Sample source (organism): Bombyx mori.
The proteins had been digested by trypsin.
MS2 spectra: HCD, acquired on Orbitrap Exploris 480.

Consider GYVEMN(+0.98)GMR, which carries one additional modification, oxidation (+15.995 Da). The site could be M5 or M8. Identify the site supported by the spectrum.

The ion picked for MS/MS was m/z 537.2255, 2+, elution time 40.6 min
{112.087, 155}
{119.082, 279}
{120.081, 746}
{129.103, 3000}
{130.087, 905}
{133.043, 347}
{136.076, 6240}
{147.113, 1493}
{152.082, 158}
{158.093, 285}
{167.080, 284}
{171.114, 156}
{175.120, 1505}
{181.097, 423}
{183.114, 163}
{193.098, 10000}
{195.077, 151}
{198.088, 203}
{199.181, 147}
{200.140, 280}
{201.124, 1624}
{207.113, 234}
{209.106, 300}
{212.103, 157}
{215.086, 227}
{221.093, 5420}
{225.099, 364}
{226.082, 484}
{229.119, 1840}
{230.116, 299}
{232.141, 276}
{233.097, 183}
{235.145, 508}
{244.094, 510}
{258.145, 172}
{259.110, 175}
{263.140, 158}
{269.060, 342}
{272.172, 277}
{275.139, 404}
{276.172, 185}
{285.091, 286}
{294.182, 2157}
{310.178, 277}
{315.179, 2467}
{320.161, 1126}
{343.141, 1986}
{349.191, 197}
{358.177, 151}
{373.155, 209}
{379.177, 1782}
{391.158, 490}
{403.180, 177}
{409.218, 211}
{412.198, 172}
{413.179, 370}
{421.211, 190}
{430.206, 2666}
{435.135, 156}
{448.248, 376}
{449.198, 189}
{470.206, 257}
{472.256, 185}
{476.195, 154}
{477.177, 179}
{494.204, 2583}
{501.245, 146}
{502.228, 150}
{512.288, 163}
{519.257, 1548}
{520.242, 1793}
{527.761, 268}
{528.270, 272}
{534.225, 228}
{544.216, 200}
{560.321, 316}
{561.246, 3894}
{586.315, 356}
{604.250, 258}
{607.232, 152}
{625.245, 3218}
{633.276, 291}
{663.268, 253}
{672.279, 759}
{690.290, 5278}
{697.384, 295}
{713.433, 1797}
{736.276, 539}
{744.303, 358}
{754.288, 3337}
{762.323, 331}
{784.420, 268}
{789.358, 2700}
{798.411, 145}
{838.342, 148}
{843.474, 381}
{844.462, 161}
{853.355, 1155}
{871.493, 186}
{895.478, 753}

The modification must be on M8, not on M5, to fit y3+ at 379.177 and y4+ at 494.204. The modified site is M8, giving GYVEMN(+0.98)GM(+15.99)R.

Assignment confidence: 99%
Fragment assignments:
a2+	193.098
imm. Y	136.076
b2+	221.093
y6-CH4SO+	690.290
y5-CH4SO+	561.246
y6+	754.288
y5+	625.245
y7-CH4SO+	789.358
y4-CH4SO+	430.206
y4+	494.204
y3-CH4SO+	315.179
internal-VE	229.119
y3+	379.177
internal-VE-CO	201.124
y1+	175.120
y7+	853.355
b3+	320.161
y6-H2O+	736.276
internal-YV-CO	235.145
y1-NH3+	158.093
y4-NH3+	477.177
internal-YV	263.140
imm. R-NH3	112.087
y4-H2O+	476.195